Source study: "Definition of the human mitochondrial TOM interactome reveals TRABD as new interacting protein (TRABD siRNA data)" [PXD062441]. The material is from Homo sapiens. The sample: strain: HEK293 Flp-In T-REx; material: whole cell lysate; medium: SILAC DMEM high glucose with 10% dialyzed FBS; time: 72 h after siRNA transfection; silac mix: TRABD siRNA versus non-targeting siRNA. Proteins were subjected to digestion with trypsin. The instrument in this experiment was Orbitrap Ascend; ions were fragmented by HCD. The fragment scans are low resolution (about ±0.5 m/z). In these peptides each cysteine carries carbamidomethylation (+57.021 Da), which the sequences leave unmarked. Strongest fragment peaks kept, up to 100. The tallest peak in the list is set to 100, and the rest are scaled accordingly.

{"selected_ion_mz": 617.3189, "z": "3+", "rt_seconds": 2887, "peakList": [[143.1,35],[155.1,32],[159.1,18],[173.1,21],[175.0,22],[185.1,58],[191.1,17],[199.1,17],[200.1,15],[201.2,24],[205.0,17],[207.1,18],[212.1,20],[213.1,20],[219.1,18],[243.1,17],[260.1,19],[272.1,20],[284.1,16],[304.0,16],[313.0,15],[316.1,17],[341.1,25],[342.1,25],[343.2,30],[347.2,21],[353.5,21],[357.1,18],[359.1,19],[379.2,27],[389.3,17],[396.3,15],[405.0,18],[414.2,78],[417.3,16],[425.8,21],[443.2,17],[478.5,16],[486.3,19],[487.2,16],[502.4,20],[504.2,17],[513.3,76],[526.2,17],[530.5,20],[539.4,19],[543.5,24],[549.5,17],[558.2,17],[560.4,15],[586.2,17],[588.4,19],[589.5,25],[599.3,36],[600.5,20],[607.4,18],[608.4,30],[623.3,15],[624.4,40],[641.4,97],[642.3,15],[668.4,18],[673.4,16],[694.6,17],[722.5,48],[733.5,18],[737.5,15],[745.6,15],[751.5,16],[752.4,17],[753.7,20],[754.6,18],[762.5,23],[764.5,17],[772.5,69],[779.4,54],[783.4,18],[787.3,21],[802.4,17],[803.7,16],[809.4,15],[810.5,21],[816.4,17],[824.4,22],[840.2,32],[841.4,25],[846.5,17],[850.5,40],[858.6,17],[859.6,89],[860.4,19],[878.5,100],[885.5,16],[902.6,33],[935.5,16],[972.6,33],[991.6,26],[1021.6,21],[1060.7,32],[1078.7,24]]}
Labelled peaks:
185.1	y1
343.2	y3
414.2	y4
513.3	y5
641.4	y6
772.5	y7
859.6	y8
972.6	y9
379.2	b3
607.4	b5
722.5	b6
779.4	b7
878.5	b8
991.6	b9
1078.7	b10
642.3	y6 13C
860.4	y8 13C
Possible identities:
#1 LQHVEDGVLSMQVASAR[Label:13C(6)15N(4)]: 0.99
Monoisotopic mass: 1848.9392 Da; Bond coverage: 12 of 16; Protein: Cytoskeleton-associated protein 4 (CKAP4, Q07065); Position in protein: 413-429; Species: Homo sapiens; Order not fixed by the main ion series: L1-H3, V4-E5, S15-A16